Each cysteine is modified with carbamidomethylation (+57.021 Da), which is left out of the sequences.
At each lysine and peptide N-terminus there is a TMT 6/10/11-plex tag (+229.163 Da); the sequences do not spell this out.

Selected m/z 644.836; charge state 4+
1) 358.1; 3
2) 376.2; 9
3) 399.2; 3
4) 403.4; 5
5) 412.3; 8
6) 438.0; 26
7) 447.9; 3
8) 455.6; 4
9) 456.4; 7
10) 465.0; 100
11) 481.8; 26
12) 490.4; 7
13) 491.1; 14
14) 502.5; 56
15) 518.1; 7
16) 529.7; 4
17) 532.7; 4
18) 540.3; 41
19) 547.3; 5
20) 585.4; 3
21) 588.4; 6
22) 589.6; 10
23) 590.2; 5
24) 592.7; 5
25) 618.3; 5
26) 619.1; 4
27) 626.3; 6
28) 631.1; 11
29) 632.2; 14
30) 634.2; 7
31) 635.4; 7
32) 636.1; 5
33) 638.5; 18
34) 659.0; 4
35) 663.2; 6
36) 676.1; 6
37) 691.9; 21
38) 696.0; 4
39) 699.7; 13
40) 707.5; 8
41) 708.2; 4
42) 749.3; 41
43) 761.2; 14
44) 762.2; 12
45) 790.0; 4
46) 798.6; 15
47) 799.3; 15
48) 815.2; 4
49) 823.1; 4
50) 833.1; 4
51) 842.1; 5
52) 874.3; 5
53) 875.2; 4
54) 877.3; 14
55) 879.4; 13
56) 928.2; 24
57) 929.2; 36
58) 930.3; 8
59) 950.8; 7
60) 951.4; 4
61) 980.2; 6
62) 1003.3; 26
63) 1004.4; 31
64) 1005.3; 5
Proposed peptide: MNLASSFVN[Deamidated]GFVNAAFGQDK, probability 95%
Formula: C110[13C]8H180N26[15N]2O34S; Theoretical neutral mass: 2575.3147 Da; Cleavages seen: 6 of 19; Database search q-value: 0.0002; From protein: 26S proteasome non-ATPase regulatory subunit 2 (Psmd2, Q8VDM4); Neutral mass: 2575.315 Da; Residues the ladder does not order: M1-L3, A4-F7, V8-N9, G10-F11, V12-A15, F16-D19
Matched peaks: 376.2 = y1 | 412.3 = y5 2+ | 491.1 = y2 or b7 2+ | 540.3 = y8 2+ or b8 2+ | 588.4 = b3 | 691.9 = y11 2+ | 699.7 = b11 2+ | 749.3 = y12 2+ or b12 2+ | 799.3 = y13 2+ | 877.3 = b15 2+ or y6-NH3

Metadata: Derived from Mus musculus. Peptides were generated by digestion with trypsin. These are CID spectra. Low-resolution MS/MS; allow 0.5 m/z on fragment masses.